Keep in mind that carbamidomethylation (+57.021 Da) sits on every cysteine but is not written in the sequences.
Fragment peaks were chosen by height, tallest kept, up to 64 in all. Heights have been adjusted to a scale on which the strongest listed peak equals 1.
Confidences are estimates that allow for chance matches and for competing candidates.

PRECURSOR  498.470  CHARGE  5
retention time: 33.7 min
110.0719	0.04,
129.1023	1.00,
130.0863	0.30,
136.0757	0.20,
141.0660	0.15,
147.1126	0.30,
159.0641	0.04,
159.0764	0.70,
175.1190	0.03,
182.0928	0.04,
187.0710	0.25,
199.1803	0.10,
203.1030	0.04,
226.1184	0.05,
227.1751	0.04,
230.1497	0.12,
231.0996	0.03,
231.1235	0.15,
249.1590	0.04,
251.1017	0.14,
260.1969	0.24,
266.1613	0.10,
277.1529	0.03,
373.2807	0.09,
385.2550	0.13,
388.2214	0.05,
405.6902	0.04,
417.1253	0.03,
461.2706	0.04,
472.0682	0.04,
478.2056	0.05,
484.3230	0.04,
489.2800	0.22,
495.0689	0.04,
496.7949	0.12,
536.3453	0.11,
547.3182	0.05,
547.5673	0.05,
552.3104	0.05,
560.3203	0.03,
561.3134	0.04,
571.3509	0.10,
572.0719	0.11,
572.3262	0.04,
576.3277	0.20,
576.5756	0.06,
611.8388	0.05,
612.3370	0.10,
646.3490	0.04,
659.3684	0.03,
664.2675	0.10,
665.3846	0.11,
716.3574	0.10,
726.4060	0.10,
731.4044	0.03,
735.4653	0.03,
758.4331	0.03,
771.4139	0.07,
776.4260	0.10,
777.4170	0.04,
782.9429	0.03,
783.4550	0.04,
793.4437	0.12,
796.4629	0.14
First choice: DADDKHKLITKTEAKQEYLLK with an M+1 precursor, probability 0.90
Theoretical neutral mass: 2486.3381 Da; Matched intensity: 66%; Species: Homo sapiens; Order not shown by the fragments: D1-A2, K5-K7, T10-K11
Annotation: 147.1126: y1, 260.1969: y2, 373.2807: y3, 536.3453: y4, 665.3846: y5, 793.4437: y6, 461.2706: y7++, 496.7949: y8++, 561.3134: y9++, 611.8388: y10++, 726.4060: y12++, 782.9429: y13++, 187.0710: b2, 417.1253: b4, 405.6902: b7++, 129.1023: y1-H2O, 130.0863: y1-NH3, 388.2214: y6-H2O++, 552.3104: y9-H2O++, 664.2675: b6-H2O, 159.0764: a2, 199.1803: internal LI-CO, 203.1030: internal TE-CO, 227.1751: internal LI, 230.1497: internal TK, 231.0996: internal TE, 249.1590: internal YL-CO, 266.1613: internal KH, 277.1529: internal YL, 110.0719: immonium H, 136.0757: immonium Y, 612.3370: y10++ iso1

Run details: Source species: Homo sapiens. Digested with trypsin. Fragmentation type: HCD.